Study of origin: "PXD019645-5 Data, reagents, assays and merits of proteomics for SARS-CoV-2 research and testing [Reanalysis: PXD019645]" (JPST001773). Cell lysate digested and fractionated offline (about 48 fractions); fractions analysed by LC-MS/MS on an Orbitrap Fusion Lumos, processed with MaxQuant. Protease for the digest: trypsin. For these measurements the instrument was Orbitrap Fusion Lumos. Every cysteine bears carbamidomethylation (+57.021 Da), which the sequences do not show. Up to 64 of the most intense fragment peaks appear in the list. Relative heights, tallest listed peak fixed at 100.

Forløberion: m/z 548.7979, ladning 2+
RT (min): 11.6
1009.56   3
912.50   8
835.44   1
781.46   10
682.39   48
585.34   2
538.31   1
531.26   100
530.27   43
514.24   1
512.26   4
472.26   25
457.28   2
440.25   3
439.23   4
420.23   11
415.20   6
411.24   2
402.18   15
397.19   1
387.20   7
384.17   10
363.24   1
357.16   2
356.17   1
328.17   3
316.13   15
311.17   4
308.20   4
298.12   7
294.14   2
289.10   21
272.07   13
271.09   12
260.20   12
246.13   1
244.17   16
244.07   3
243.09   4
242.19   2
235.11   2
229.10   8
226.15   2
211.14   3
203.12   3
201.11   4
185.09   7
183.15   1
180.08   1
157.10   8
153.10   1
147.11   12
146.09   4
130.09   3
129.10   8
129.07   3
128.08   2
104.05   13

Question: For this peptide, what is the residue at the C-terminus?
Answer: K = lysine.

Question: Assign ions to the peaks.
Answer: M immonium = 104.05 | y1-H2O = 129.10 | y1-NH3 = 130.09 | y1 = 147.11 | a2 = 157.10 | b2 = 185.09 | y2-H2O = 226.15 | y2 = 244.17 | b3-H2O = 298.12 | internal PLP = 308.20 | b3 = 316.13 | internal PMV = 328.17 | a4 = 387.20 | b4-H2O = 397.19 | b4 = 415.20 | y4 = 472.26 | internal PMVPL = 538.31 | y5 = 585.34 | y6 = 682.39 | y7 = 781.46 | y8 = 912.50 | y9 = 1009.56

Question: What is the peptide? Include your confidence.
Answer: SPMVPLPMPK, probability 99%